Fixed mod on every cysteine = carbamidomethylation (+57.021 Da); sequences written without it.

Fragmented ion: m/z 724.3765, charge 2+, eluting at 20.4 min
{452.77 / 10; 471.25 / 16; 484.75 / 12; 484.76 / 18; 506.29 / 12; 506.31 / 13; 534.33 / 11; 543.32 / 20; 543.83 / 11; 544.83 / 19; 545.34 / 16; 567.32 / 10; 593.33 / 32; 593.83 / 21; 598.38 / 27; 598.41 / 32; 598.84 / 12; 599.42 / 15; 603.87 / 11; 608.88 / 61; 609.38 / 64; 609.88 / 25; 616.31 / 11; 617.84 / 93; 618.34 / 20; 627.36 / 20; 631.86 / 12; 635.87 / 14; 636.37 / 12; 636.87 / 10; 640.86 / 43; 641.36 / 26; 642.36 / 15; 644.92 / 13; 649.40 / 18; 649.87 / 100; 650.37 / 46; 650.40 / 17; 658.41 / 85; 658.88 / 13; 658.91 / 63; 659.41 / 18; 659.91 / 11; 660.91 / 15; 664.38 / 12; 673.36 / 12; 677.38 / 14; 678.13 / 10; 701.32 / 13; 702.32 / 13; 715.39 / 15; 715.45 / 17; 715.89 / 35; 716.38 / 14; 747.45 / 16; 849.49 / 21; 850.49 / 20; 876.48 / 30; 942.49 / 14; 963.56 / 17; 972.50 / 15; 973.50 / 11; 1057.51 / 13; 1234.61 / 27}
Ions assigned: 506.31: y4 | 567.32: y9++ | 593.33: b10++ | 617.84: y10++ | 649.87: b11++ | 701.32: b6 | 715.45: precursor-H2O++ | 747.45: y6 | 876.48: y7 | 942.49: b8 | 1057.51: b9 | 1234.61: y10
Sequences that fit:
1. NVTEQEKIDKLM [0.99]
Modifications: none
Chemical formula: C61H106N16O22S
Intensity explained: 25%
Source protein: Alpha-enolase (ENO1, P06733)
Residues: 83-94
Organism: Homo sapiens
Order taken from the database: N1-V2, E4-Q5, K7-I8

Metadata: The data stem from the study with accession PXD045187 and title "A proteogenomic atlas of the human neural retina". Sample from Homo sapiens. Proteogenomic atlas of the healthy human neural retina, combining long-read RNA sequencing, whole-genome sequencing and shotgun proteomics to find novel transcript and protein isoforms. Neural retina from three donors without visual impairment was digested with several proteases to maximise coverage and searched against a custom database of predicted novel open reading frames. Conditions of this sample: material: neural retina; clinical group: healthy (no visual impairment). The sample was digested using chymotrypsin. Mass spectrometer used: timsTOF Pro 2. Expect fragment mass errors of up to 0.5 m/z.